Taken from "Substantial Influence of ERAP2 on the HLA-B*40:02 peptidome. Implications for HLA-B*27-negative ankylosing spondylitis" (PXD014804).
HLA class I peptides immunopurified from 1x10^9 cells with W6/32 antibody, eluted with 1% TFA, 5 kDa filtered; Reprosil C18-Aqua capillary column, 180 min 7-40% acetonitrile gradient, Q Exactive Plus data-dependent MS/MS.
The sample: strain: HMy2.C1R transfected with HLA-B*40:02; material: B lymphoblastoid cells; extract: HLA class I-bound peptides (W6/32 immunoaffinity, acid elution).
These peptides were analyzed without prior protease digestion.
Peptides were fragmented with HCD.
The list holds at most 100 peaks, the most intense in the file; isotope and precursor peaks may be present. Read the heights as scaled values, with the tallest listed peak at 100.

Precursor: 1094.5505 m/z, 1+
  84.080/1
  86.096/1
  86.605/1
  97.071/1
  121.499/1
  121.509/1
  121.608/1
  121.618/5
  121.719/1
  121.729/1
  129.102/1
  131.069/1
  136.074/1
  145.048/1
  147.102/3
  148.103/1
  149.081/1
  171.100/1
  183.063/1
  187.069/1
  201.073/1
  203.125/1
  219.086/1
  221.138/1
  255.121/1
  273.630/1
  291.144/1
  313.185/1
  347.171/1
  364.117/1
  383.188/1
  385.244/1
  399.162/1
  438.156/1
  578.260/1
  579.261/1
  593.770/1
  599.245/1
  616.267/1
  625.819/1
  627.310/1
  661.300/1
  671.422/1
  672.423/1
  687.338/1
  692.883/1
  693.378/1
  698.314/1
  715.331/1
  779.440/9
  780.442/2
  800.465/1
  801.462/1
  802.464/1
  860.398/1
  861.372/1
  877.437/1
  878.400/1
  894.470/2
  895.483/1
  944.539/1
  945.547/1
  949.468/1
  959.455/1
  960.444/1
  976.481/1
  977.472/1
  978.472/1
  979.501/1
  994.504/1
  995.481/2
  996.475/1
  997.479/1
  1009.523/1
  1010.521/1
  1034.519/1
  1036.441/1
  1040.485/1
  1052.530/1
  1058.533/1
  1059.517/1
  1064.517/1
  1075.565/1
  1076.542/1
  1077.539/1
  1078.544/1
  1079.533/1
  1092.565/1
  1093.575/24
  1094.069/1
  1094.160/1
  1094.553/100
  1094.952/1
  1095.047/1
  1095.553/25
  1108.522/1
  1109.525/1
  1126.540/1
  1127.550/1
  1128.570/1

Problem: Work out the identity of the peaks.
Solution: precursor (1094.553); precursor+i (1095.553); y7 (779.440); y8 (894.470); y7+i (780.442); b9 (977.472); precursor-H2O (1076.542); b6 (616.267); precursor-H2O+i (1077.539); b7-NH3 (698.314); b8-NH3 (861.372); a9 (949.468); b9-NH3 (960.444); b8 (878.400); b9+i (978.472); b6-NH3 (599.245); b7 (715.331); b8-H2O (860.398); y8-NH3 (877.437); a7 (687.338); precursor-H2O+2i (1078.544); Imm-Y (136.074); b9-H2O (959.455)

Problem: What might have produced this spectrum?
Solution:
1. AEDGSRVYVV (prob. 99%)